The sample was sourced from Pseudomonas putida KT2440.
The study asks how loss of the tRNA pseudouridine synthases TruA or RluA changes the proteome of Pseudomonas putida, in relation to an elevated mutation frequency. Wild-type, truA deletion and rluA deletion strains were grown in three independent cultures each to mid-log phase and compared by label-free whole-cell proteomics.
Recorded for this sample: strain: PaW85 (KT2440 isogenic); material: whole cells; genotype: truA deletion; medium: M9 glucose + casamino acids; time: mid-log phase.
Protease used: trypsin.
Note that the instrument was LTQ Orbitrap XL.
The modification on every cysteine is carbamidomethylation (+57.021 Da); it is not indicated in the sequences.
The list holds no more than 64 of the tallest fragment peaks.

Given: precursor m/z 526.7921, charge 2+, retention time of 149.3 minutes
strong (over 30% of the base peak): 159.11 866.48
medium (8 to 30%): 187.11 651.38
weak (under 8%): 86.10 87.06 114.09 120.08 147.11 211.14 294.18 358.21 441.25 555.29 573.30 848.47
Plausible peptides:
1. SVGGTPLFFK - almost certain, 99%
PTMs: none | Calculated mass: 1051.5702 Da | Precursor mass error: -0.6 ppm | Intensity explained: 95% | Bonds covered: 5 of 9 | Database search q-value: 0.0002 | Protein: Glutamate-1-semialdehyde 2,1-aminomutase (hemL, Q88DP0)
Peak assignments: [(159.11, "a2"), (866.48, "y8"), (187.11, "b2"), (651.38, "y5"), (86.10, "imm. L/I"), (441.25, "y3"), (294.18, "y2"), (848.47, "y8-18"), (211.14, "internal PL"), (120.08, "imm. F"), (147.11, "y1"), (358.21, "internal PLF")]